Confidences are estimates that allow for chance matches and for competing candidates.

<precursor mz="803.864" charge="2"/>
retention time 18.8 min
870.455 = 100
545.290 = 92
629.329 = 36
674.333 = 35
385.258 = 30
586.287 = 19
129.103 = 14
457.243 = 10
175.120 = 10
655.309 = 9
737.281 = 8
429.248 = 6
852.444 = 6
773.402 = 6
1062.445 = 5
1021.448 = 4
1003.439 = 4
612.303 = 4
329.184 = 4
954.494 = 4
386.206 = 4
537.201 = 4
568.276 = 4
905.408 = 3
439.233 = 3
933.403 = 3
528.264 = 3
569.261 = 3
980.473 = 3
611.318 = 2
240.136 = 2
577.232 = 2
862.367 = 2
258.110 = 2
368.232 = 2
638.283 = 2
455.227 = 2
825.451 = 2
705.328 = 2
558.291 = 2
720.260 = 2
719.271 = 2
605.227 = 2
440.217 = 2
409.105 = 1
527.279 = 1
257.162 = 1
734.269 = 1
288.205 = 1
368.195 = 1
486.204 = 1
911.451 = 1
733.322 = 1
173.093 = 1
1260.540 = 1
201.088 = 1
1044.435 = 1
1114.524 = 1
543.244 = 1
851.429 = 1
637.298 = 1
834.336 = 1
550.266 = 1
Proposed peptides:
1) AEKQEC(triox)PVEC(cam)PLR (prob. 90%)
Modified residues: trioxidation on C6 and carbamidomethylation on C10
Cleavages seen: 11 of 12
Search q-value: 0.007
Protein match: Histone-lysine N-methyltransferase SETD5 (SETD5, Q9C0A6)
Location: 712-724
Protein's organism: Homo sapiens
Precursor neutral mass: 1605.713 Da
Order not fixed by the main ion series: A1-E2
Annotation: 870.455: y7, 545.290: y4, 674.333: y5, 385.258: y3, 586.287: b5, 457.243: b4, 175.120: y1, 737.281: b6, 429.248: a4, 852.444: y7-H2O, 773.402: y6, 1062.445: b9, 1021.448: y8, 1003.439: y8-H2O, 329.184: b3, 386.206: int. EKQ, 537.201: int. KQEC(triox), 568.276: b5-H2O, 905.408: a8, 439.233: b4-H2O, 933.403: b8, 528.264: y4-NH3, 569.261: b5-NH3, 258.110: int. QE, 368.232: y3-NH3, 558.291: a5, 720.260: b6-NH3, 719.271: b6-H2O, 440.217: b4-NH3, 409.105: int. QEC(triox), 527.279: y4-H2O, 257.162: int. KQ, 288.205: y2, 368.195: int. EKQ-H2O, 486.204: int. PVEC(cam), 173.093: a2, 1260.540: y10-H2O, 201.088: b2, 1044.435: b9-H2O, 834.336: b7

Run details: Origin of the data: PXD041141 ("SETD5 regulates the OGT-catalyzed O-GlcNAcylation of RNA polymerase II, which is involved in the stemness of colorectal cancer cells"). Sample organism: Homo sapiens. Peptides were generated by digestion with trypsin. The instrument was Orbitrap Fusion Lumos, and the fragmentation method was HCD.